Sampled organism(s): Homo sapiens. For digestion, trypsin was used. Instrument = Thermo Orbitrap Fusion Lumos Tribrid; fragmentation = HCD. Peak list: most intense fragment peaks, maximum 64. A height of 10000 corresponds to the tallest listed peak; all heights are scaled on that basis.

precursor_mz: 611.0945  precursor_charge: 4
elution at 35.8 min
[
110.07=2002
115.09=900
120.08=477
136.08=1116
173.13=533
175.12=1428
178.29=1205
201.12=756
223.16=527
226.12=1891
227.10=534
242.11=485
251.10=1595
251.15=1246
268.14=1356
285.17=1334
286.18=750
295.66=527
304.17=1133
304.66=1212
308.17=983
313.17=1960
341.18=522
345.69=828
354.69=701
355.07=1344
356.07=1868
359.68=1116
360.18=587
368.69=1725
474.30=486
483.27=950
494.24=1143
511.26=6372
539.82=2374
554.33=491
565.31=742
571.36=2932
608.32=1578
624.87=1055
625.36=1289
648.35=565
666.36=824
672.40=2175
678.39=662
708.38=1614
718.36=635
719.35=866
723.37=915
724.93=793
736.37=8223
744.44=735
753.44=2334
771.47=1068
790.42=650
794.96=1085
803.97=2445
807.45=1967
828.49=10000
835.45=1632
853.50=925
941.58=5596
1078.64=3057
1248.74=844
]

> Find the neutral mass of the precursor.
Evaluating 4 × (m/z − 1.00728) gives 2440.349 Da.

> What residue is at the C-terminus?
Arginine [R].

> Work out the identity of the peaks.
ion	m/z
y1	175.12
y4	474.30
y5	571.36
y5++	286.18
y6	672.40
y7	771.47
y8	828.49
y9	941.58
y10	1078.64
y10++	539.82
y12	1248.74
y12++	624.87
y14++	724.93
y15++	753.44
y16++	803.97
y17++	853.50
b2	285.17
b4	511.26
b5	608.32
b5++	304.66
b6	736.37
b6++	368.69
b7	835.45
b15++	807.45
y5-NH3	554.33
y15-H2O++	744.44
y16-H2O++	794.96
b2-NH3	268.14
b4-NH3	494.24
b5-H2O++	295.66
b6-H2O	718.36
b6-NH3	719.35
b6-H2O++	359.68
b6-NH3++	360.18
a4	483.27
a6	708.38
int VT-CO	173.13
int VT	201.12
int LH-CO	223.16
int PQ	226.12
int PE	227.10
int LH	251.15
int GLH	308.17
Imm-H	110.07

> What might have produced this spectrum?
1) QRPEPQVTGTVGLHLGVTPSVIR (firm)